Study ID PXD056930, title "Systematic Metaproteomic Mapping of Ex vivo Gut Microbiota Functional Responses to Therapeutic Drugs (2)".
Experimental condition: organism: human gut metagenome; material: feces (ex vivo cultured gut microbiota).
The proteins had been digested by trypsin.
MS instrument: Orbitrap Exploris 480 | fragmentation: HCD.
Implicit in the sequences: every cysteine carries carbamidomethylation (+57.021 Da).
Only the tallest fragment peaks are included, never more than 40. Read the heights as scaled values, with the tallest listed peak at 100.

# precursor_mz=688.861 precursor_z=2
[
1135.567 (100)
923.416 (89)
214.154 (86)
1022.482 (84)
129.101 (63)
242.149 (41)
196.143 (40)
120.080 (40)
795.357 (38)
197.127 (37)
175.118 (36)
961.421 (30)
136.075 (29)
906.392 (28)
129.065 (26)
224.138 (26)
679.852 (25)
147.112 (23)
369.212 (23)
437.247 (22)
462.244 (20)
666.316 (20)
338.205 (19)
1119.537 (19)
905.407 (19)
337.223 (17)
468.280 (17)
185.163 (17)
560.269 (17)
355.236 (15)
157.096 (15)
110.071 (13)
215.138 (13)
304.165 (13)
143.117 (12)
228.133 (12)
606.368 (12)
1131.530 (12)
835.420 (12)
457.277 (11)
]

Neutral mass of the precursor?
1375.707 Da, which is the difference m/z − 1.00728 multiplied by 2.

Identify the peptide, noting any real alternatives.
QILVQENDYVR
Conf.: 99%
Close rivals: n/a

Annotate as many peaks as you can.
- y(1)+, 175.118
- y(3)+, 437.247
- y(5)+, 666.316
- y(6)+, 795.357
- y(7)+, 923.416
- y(8)+, 1022.482
- y(9)+, 1135.567
- b(2)+, 242.149
- b(3)+, 355.236
- y(7)-H2O+, 905.407
- y(7)-NH3+, 906.392
- b(2)-H2O+, 224.138
- b(3)-H2O+, 337.223
- b(3)-NH3+, 338.205
- a(2)+, 214.154
- parent-H2O++, 679.852
- VQ internal, 228.133
- Y immonium, 136.075

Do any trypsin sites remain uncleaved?
No, none.

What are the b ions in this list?
b2 and b3.

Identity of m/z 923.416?
m/z 923.416 is due to y(7)+, that is, the last 7 residues (QENDYVR), charge 1+.

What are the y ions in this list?
y1, y3, y5, y6, y7, y8 and y9.